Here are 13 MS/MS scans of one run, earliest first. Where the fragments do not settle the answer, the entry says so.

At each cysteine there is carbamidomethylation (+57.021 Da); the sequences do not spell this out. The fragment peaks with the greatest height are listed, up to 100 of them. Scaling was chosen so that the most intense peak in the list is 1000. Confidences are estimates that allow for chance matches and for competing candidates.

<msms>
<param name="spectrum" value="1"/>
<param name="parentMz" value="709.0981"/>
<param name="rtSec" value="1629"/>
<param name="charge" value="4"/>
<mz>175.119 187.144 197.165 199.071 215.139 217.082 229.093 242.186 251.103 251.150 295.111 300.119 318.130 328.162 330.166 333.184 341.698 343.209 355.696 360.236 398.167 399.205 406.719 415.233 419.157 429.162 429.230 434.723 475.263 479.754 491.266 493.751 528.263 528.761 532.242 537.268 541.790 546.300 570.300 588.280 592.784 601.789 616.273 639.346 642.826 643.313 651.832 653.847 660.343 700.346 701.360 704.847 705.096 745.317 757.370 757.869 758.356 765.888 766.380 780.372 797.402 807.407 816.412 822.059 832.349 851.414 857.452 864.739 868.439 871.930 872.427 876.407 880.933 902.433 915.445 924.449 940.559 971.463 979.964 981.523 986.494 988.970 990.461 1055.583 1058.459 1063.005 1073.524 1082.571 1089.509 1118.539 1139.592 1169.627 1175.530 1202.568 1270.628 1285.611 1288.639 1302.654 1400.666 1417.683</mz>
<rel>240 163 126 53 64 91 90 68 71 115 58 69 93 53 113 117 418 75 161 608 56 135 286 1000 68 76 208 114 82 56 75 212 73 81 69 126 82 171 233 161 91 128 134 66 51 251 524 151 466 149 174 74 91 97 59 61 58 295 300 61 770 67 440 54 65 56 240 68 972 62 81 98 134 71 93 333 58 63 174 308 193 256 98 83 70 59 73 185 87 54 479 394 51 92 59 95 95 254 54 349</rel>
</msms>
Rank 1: no reliable match

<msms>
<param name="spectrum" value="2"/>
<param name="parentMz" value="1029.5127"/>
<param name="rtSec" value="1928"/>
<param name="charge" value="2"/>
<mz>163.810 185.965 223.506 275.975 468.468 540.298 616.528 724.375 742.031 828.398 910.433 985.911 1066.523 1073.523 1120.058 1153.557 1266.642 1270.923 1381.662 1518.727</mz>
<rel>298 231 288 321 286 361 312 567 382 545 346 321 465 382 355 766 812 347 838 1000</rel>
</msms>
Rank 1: IAAFHHDLSGVADQLNPD(-h2o)R
ID confidence: doubtful, 30%
Assignments: 540.298 = b5; 724.375 = y6; 828.398 = y15²⁺; 910.433 = y8; 1066.523 = y10; 1153.557 = y11; 1266.642 = y12; 1381.662 = y13; 1518.727 = y14

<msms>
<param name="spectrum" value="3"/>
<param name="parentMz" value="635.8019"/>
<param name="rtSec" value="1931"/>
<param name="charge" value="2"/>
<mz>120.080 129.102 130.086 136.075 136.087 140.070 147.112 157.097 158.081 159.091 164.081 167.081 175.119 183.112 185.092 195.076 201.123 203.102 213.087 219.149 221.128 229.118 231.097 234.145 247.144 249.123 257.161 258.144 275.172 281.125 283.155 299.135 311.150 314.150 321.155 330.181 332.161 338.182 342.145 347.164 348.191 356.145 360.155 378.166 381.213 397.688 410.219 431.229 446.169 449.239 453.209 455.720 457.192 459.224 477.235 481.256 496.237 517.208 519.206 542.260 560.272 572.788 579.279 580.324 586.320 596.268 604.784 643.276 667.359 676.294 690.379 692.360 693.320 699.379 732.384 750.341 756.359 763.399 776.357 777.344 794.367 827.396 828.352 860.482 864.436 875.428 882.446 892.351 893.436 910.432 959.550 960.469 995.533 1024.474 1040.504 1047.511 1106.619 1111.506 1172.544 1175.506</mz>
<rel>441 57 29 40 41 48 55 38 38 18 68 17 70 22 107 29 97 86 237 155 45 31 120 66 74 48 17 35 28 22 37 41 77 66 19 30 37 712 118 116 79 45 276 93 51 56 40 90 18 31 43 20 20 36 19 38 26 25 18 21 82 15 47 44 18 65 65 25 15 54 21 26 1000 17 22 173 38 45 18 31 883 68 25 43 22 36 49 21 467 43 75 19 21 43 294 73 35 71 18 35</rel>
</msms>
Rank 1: ETFVTPE(me)DYR
ID confidence: fairly confident, 90%
Calculated mass: 1269.5877 Da | Mass error: +1.2 ppm | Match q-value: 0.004 | Source protein: L-glutamate gamma-semialdehyde dehydrogenase (Fjoh_1753, A5FJ30) | Species: Flavobacterium johnsoniae
Assignments: 120.080 = immonium F; 136.075 = immonium Y; 175.119 = y1; 183.112 = internal VT-H2O; 201.123 = internal VT; 203.102 = a2; 213.087 = b2-H2O; 219.149 = internal FV-CO; 221.128 = internal TF-CO; 231.097 = b2; 247.144 = internal FV; 249.123 = internal TF; 321.155 = y2-NH3; 330.181 = internal TFV-H2O; 338.182 = y2; 347.164 = y5²⁺; 348.191 = internal TFV; 356.145 = internal PE(me)D; 360.155 = b3-H2O; 378.166 = b3; 397.688 = y6²⁺; 449.239 = a4; 453.209 = y3; 457.192 = internal TPE(me)D; 459.224 = b4-H2O; 477.235 = b4; 519.206 = internal PE(me)DY; 560.272 = b5-H2O; 596.268 = y4; 676.294 = y5-NH3; 693.320 = y5; 776.357 = y6-H2O; 777.344 = y6-NH3; 794.367 = y6; 875.428 = y7-H2O; 893.436 = y7; 1040.504 = y8

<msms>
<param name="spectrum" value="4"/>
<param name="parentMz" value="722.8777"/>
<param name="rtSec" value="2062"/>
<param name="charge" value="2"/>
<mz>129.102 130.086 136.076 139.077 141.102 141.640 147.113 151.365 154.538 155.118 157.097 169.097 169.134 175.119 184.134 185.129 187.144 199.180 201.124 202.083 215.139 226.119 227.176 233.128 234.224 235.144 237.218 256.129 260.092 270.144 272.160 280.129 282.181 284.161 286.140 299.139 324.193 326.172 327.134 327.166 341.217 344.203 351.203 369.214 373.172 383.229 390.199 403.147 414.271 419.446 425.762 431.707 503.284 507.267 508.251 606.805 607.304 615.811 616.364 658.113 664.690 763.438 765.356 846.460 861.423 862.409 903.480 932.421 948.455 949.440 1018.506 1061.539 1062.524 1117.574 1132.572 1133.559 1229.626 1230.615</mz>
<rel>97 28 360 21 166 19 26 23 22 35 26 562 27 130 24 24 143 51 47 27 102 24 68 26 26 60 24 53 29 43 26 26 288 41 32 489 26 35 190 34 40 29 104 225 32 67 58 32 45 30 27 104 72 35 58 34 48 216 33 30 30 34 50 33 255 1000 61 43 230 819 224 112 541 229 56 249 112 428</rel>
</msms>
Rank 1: LTPALSPQEAFN(deam)R
ID confidence: fairly confident, 95%
Calculated mass: 1443.7358 Da | Mass error: +3.5 ppm | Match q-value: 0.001 | Source protein: Peptidase family M4, thermolysin (Fjoh_0886, A5FLJ5) | Species: Flavobacterium johnsoniae
Assignments: 141.102 = internal PA-CO; 169.097 = internal PA; 175.119 = y1; 185.129 = internal AL; 187.144 = a2; 201.124 = internal LS; 215.139 = b2; 226.119 = internal PQ; 270.144 = internal TPA; 272.160 = internal ALS; 282.181 = internal PAL; 369.214 = internal PALS; 383.229 = b4; 431.707 = y7²⁺; 508.251 = y4; 606.805 = y11-H2O²⁺; 607.304 = y11-NH3²⁺; 615.811 = y11²⁺; 765.356 = y6; 862.409 = y7; 932.421 = y8-NH3; 949.440 = y8; 1062.524 = y9; 1133.559 = y10; 1230.615 = y11

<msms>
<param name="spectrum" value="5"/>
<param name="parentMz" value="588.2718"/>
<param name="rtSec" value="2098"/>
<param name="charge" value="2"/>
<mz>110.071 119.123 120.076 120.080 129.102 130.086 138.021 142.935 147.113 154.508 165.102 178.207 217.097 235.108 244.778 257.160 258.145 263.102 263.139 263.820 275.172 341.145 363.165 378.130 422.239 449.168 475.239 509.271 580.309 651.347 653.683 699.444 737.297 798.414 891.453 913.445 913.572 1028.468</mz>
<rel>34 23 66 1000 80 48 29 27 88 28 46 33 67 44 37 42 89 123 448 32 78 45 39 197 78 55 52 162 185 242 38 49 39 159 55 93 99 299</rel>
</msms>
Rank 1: FN(deam)DFAASFQK
ID confidence: confident, 99%
Calculated mass: 1174.5295 Da | Mass error: -0.4 ppm | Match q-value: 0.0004 | Source protein: Hypothetical lipoprotein (Fjoh_1698, A5FJ83) | Species: Flavobacterium johnsoniae
Assignments: 120.080 = immonium F; 129.102 = y1-H2O; 130.086 = y1-NH3; 147.113 = y1; 235.108 = a2; 257.160 = y2-H2O; 258.145 = y2-NH3; 263.102 = b2; 275.172 = y2; 363.165 = internal SFQ; 378.130 = b3; 422.239 = y3; 449.168 = internal N(deam)DFA; 509.271 = y4; 580.309 = y5; 651.347 = y6; 798.414 = y7; 913.445 = y8; 1028.468 = y9

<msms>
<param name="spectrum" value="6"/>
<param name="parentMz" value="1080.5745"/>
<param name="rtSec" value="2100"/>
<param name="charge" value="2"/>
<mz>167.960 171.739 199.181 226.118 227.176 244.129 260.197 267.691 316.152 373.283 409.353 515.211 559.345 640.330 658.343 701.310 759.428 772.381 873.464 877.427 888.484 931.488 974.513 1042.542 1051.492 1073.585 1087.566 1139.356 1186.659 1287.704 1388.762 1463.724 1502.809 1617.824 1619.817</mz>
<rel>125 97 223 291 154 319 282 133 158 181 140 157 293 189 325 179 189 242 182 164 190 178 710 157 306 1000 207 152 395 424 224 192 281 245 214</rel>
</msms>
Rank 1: VSIDKDNTTIVSGAGE(me)ADIIK
ID confidence: fairly confident, 85%
Calculated mass: 2159.1321 Da | Mass error: +1.1 ppm | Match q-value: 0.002 | Source protein: Chaperonin GroEL (groEL, A5FIV1) | Species: Flavobacterium johnsoniae
Assignments: 199.181 = internal II-CO; 227.176 = internal II; 244.129 = internal DK; 260.197 = y2; 316.152 = internal SID; 373.283 = y3; 559.345 = y5; 640.330 = b6-H2O; 658.343 = b6; 759.428 = y7; 772.381 = b7; 873.464 = y17²⁺; 974.513 = y10; 1073.585 = y11; 1087.566 = b10; 1186.659 = y12; 1287.704 = y13; 1388.762 = y14; 1502.809 = y15; 1617.824 = y16

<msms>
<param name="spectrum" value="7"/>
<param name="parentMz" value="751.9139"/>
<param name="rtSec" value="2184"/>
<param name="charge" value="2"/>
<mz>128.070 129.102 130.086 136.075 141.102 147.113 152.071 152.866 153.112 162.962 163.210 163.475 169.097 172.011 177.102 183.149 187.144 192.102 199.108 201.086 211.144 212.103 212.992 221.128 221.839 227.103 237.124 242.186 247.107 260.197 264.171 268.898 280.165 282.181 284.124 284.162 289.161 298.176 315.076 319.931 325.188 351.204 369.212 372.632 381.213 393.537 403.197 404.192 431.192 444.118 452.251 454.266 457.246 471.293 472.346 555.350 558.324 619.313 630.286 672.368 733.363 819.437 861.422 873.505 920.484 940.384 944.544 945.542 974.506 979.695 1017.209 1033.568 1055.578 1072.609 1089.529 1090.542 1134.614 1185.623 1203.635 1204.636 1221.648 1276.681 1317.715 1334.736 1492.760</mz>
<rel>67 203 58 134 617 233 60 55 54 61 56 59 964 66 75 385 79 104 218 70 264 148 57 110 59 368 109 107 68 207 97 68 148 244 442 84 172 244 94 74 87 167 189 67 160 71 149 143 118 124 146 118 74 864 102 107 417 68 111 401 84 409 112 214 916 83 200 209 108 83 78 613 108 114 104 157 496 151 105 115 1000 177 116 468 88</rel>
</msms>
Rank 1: APLSTLTFNSPNLK
ID confidence: confident, 99%
Calculated mass: 1501.8140 Da | Mass error: -0.5 ppm | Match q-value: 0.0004 | Source protein: Secretion system C-terminal sorting domain-containing protein (Fjoh_1188, A5FKP5) | Species: Flavobacterium johnsoniae
Assignments: 129.102 = y1-H2O; 130.086 = y1-NH3; 141.102 = a2; 147.113 = y1; 169.097 = b2; 183.149 = internal PL-CO; 211.144 = internal PL; 212.103 = internal PN; 242.186 = y2-H2O; 260.197 = y2; 264.171 = b3-H2O; 280.165 = internal PLS-H2O; 282.181 = b3; 298.176 = internal PLS; 325.188 = internal PNL; 351.204 = b4-H2O; 369.212 = b4; 452.251 = b5-H2O; 454.266 = y4-NH3; 471.293 = y4; 558.324 = y5; 672.368 = y6; 819.437 = y7; 920.484 = y8; 1033.568 = y9; 1134.614 = y10; 1203.635 = y11-H2O; 1204.636 = y11-H2O M+1; 1221.648 = y11; 1317.715 = y12-NH3; 1334.736 = y12

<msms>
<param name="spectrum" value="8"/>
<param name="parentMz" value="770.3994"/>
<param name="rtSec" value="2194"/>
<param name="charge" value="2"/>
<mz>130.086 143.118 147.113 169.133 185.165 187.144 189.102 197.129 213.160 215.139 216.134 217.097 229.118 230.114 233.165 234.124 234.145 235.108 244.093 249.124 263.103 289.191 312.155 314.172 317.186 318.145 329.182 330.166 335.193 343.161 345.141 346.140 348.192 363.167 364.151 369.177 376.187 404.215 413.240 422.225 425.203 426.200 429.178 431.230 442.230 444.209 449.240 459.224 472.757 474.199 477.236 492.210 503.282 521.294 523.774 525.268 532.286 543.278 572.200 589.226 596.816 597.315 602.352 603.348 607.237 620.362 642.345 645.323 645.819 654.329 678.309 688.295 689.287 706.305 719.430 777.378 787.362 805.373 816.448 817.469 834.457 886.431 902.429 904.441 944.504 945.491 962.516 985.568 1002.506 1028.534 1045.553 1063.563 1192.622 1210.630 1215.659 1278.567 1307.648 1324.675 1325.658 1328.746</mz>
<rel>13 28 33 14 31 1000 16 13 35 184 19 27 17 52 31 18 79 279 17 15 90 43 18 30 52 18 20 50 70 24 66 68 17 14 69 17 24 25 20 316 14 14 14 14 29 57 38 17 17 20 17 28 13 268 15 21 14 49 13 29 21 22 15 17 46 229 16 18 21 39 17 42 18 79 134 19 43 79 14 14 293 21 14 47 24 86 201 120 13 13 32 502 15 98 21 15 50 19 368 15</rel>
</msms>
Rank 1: TLN(deam)FTQDVVVSTSK
ID confidence: confident, 99%
Calculated mass: 1538.7828 Da | Mass error: +0.9 ppm | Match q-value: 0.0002 | Source protein: Chitinase ChiA (chiA, A5FB63) | Species: Flavobacterium johnsoniae
Assignments: 130.086 = y1-NH3; 147.113 = y1; 187.144 = a2; 197.129 = b2-H2O; 215.139 = b2; 216.134 = y2-H2O; 229.118 = internal LN(deam); 230.114 = internal TQ; 234.145 = y2; 235.108 = internal N(deam)F-CO; 244.093 = internal QD; 249.124 = internal FT; 263.103 = internal N(deam)F; 312.155 = b3-H2O; 314.172 = internal DVV; 317.186 = y3-H2O; 330.166 = b3; 335.193 = y3; 343.161 = internal QDV; 345.141 = internal TQD; 346.140 = internal N(deam)FT-H2O; 364.151 = internal N(deam)FT; 376.187 = internal LN(deam)F; 404.215 = y4-H2O; 413.240 = internal DVVV; 422.225 = y4; 442.230 = internal QDVV; 444.209 = internal TQDV; 449.240 = a4; 459.224 = b4-H2O; 472.757 = y9-H2O²⁺; 477.236 = b4; 492.210 = internal N(deam)FTQ; 503.282 = y5-H2O; 521.294 = y5; 523.774 = y10-NH3²⁺; 532.286 = y10²⁺; 596.816 = y11-H2O²⁺; 597.315 = y11-H2O²⁺ M+1; 602.352 = y6-H2O; 620.362 = y6; 654.329 = y12-H2O²⁺; 719.430 = y7; 816.448 = y8-H2O; 834.457 = y8; 902.429 = b8-H2O; 944.504 = y9-H2O; 945.491 = y9-NH3; 962.516 = y9; 1045.553 = y10-H2O; 1063.563 = y10; 1192.622 = y11-H2O; 1210.630 = y11; 1307.648 = y12-H2O; 1325.658 = y12

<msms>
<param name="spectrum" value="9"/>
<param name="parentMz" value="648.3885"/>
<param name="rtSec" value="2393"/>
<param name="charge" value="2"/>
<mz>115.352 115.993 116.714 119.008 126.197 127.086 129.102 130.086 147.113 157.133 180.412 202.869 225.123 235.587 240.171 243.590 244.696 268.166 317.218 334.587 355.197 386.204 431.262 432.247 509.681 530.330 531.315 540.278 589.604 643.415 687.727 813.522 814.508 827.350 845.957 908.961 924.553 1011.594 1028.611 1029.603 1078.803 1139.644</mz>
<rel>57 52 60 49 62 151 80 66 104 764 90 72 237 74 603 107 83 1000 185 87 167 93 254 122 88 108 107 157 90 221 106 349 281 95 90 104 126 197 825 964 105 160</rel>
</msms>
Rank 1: (+26)-IQSQGLLVNGLK
ID confidence: fairly confident, 90%
Calculated mass: 1294.7609 Da | Mass error: +1.2 ppm | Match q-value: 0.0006 | Source protein: YD repeat protein (Fjoh_0606, A5FMC0) | Species: Flavobacterium johnsoniae
Assignments: 129.102 = y1-H2O; 130.086 = y1-NH3; 147.113 = y1; 240.171 = a2; 268.166 = b2; 317.218 = y3; 355.197 = b3; 386.204 = internal SQGL; 431.262 = y4; 530.330 = y5; 540.278 = b5; 643.415 = y6; 813.522 = y8; 924.553 = y9-NH3; 1028.611 = y10; 1139.644 = y11-NH3

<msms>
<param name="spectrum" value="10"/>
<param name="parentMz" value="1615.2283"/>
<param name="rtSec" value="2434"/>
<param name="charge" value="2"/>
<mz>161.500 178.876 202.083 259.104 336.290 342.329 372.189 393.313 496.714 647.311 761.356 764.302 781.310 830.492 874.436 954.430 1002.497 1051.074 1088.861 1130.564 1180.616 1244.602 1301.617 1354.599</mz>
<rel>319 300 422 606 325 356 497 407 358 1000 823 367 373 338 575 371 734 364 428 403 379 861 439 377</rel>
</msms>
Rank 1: NSGLYMDVWNSSMSNGAGINQGALNSGNNQK as its M+1 isotope
ID confidence: fairly confident, 85%
Calculated mass: 3227.4360 Da | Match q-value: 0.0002 | Source protein: Beta-1,3-glucanase-like protein Glycoside hydrolase family 64 (Fjoh_4176, A5FC90) | Species: Flavobacterium johnsoniae
Assignments: 202.083 = b2; 259.104 = b3; 372.189 = b4; 647.311 = y6; 761.356 = y7; 764.302 = b7-NH3; 874.436 = y8; 1002.497 = y10; 1130.564 = y11; 1244.602 = y12

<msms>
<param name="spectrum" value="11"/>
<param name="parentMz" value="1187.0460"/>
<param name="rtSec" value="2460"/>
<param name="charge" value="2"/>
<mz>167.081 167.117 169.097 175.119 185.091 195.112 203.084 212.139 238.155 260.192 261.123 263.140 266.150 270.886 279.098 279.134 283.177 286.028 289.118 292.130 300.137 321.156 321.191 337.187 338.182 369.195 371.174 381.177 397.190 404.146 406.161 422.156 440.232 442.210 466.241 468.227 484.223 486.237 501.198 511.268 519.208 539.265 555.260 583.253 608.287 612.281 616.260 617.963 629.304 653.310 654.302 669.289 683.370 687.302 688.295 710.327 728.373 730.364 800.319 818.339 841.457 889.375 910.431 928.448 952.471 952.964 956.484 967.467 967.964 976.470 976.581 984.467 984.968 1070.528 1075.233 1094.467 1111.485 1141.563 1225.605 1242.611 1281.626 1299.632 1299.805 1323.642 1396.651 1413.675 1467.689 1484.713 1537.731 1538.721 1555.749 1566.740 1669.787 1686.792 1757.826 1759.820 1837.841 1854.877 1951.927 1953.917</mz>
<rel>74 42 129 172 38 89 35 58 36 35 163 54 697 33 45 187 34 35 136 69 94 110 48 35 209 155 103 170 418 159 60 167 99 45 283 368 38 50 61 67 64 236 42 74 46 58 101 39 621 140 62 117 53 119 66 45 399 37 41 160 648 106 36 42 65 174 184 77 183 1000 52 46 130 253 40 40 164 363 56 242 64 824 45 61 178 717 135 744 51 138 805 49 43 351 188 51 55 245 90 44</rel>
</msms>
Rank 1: (ac)-TYDPPAMAANGTANDIVYQYR
ID confidence: leaning, 80%
Assignments: 167.117 = internal PP-CO; 169.097 = internal PA; 175.119 = y1; 195.112 = internal PP; 203.084 = internal AM; 263.140 = internal VY; 266.150 = internal PPA; 279.098 = internal YD; 279.134 = a2; 289.118 = b2-H2O; 292.130 = internal YQ; 300.137 = internal PAM; 321.156 = y2-NH3; 338.182 = y2; 371.174 = internal PAMA; 381.177 = internal DPPA; 397.190 = internal PPAM; 404.146 = b3-H2O; 422.156 = b3; 442.210 = internal PAMAA; 466.241 = y3; 468.227 = internal PPAMA; 501.198 = b4-H2O; 519.208 = b4; 539.265 = internal PPAMAA; 612.281 = y4-NH3; 616.260 = b5; 629.304 = y4; 669.289 = b6-H2O; 687.302 = b6; 728.373 = y5; 818.339 = b7; 841.457 = y6; 889.375 = b8; 956.484 = y7; 967.467 = y18-H2O²⁺; 967.964 = y18-NH3²⁺; 976.470 = y18²⁺; 1070.528 = y8; 1141.563 = y9; 1242.611 = y10; 1281.626 = y11-H2O; 1299.632 = y11; 1396.651 = y12-NH3; 1413.675 = y12; 1467.689 = y13-NH3; 1484.713 = y13; 1537.731 = y14-H2O; 1538.721 = y14-NH3; 1555.749 = y14; 1686.792 = y15; 1757.826 = y16; 1837.841 = y17-NH3; 1854.877 = y17; 1951.927 = y18

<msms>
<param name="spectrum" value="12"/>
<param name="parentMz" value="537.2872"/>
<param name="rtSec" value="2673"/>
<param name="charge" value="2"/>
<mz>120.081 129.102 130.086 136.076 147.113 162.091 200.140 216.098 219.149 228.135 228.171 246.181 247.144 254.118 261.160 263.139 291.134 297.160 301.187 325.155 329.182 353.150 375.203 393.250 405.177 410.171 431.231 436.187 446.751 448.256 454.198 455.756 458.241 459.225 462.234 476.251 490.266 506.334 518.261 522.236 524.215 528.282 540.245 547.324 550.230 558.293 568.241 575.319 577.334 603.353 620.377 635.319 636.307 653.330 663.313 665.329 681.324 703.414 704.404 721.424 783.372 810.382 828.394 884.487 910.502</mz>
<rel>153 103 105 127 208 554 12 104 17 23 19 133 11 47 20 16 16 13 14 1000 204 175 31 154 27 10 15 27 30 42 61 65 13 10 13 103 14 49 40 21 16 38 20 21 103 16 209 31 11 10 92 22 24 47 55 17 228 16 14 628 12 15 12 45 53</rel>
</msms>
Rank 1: (+26)-YYTNIFVK
ID confidence: leaning, 80%
Assignments: 120.081 = immonium F; 129.102 = y1-H2O; 130.086 = y1-NH3; 136.076 = immonium Y; 147.113 = y1; 162.091 = a1; 200.140 = internal NI-CO; 216.098 = internal TN; 219.149 = internal FV-CO; 228.135 = internal NI; 228.171 = y2-H2O; 246.181 = y2; 247.144 = internal FV; 261.160 = internal IF; 325.155 = a2; 329.182 = internal TNI; 353.150 = b2; 375.203 = internal NIF; 393.250 = y3; 436.187 = b3-H2O; 454.198 = b3; 476.251 = internal TNIF; 506.334 = y4; 528.282 = precursor-H2O²⁺; 540.245 = a4; 550.230 = b4-H2O; 568.241 = b4; 603.353 = y5-NH3; 620.377 = y5; 653.330 = a5; 663.313 = b5-H2O; 681.324 = b5; 703.414 = y6-H2O; 704.404 = y6-NH3; 721.424 = y6; 810.382 = b6-H2O; 828.394 = b6; 884.487 = y7

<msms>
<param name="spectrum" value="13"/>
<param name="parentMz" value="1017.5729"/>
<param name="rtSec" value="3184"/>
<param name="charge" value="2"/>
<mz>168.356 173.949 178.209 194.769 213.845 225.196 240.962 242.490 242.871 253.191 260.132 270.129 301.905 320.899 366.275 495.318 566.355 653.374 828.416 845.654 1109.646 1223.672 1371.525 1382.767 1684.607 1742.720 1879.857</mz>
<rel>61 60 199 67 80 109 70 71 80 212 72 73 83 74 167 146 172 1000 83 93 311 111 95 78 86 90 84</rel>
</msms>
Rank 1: (+26)-LILEASSANPFLVPPGNIR
ID confidence: tentative, 40%
Assignments: 225.196 = a2; 253.191 = b2; 366.275 = b3; 495.318 = b4; 566.355 = b5; 1109.646 = y10

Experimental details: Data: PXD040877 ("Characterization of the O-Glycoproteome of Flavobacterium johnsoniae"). The origin of the sample is Flavobacterium johnsoniae UW101. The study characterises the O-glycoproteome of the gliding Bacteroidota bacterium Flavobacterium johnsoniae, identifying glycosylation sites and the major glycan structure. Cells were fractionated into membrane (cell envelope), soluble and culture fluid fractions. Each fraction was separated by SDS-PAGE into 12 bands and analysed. Experimental condition: strain: UW101; extract: SDS-PAGE gel bands, trypsin digest. Proteins were digested with trypsin. Note that the instrument was Orbitrap Fusion Lumos.